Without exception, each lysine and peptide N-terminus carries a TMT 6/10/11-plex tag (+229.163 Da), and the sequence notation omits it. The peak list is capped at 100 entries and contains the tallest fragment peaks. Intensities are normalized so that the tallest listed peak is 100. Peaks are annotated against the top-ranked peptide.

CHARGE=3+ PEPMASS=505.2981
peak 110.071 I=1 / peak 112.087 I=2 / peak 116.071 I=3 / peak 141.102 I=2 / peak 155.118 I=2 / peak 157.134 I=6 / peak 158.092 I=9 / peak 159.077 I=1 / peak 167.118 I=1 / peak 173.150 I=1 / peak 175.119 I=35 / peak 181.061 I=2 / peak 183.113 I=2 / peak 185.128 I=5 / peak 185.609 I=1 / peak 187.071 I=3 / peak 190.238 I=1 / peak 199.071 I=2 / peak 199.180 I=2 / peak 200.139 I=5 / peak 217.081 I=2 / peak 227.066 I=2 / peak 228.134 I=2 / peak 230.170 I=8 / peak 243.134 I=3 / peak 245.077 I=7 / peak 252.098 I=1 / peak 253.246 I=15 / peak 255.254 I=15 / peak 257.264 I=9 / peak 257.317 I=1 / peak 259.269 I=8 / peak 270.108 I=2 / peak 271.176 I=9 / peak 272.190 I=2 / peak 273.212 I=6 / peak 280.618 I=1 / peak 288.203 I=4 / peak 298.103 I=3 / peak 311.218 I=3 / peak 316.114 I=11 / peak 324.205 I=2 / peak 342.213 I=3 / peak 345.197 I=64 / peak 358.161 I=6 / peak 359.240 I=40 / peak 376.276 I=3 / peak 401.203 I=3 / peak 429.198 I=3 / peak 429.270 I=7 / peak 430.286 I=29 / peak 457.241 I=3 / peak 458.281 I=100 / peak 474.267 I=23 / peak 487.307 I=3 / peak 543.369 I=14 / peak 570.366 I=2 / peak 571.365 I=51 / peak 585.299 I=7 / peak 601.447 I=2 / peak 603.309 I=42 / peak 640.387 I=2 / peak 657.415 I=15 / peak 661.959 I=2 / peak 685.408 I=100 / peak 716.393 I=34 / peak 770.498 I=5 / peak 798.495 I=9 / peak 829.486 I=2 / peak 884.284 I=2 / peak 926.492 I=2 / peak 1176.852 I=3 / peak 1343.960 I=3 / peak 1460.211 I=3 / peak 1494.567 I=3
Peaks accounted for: 175.119 [y1+ +R], 288.203 [y2+ +I], 359.240 [y3+ +A], 474.267 [y4+ +D], 603.309 [y5+ +E], 716.393 [y6+ +L], 345.197 [b1+ +D], 458.281 [b2+ +L], 571.365 [b3+ +I], 685.408 [b4+ +N], 798.495 [b5+ +I], 158.092 [y1-NH3+], 271.176 [y2-NH3+], 342.213 [y3-NH3+], 457.241 [y4-NH3+], 585.299 [y5-H2O+], 926.492 [y8-NH3+], 430.286 [a2+], 543.369 [a3+], 657.415 [a4+], 770.498 [a5+], 157.134 [int AI-CO], 159.077 [int DA-CO], 185.128 [int AI], 187.071 [int DA], 200.139 [int IN-CO], 217.081 [int ED-CO], 227.066 [int ED-H2O], 228.134 [int IN], 243.134 [int LE], 245.077 [int ED], 298.103 [int EDA-H2O], 316.114 [int EDA], 358.161 [int LED], 429.198 [int LEDA], 112.087 [immonium R-NH3], 230.170 [intact tag]
Interpretation: DLINILEDAIR (very high)
Modifications: only the fixed ones | Monoisotopic mass: 1512.8714 Da | Precursor error: +0.7 ppm | Intensity explained: 84% | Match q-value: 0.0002 | Observed mass: 1512.872 Da | Order taken from the database: none

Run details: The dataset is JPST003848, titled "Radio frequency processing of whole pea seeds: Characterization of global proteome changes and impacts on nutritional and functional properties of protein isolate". Derived from Lathyrus oleraceus subsp. oleraceus. Experimental condition: material: seed protein isolate. Proteins were subjected to digestion with trypsin. Measurements were performed with Q Exactive as the instrument.